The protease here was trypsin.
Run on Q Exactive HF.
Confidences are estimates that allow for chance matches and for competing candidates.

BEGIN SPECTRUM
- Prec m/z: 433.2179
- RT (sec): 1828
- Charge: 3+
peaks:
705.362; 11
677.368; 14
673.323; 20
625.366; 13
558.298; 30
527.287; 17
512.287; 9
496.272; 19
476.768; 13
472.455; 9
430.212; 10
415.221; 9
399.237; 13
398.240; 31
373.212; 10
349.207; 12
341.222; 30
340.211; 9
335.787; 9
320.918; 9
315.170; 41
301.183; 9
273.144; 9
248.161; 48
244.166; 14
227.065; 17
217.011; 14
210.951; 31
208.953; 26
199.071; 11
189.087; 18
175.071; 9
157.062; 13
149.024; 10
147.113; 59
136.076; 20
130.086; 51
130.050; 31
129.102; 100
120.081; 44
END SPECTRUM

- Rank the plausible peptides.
  [+42.0106]-SDTGRKDFTTK, probability 0.99

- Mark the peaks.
  147.113 y1, 248.161 y2, 349.207 y3, 496.272 y4, 476.768 y8^2+, 527.287 y9^2+, 130.050 b1, 129.102 y1-H2O, 130.086 y1-NH3, 227.065 b2-H2O, 120.081 F immonium

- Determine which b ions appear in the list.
  b1.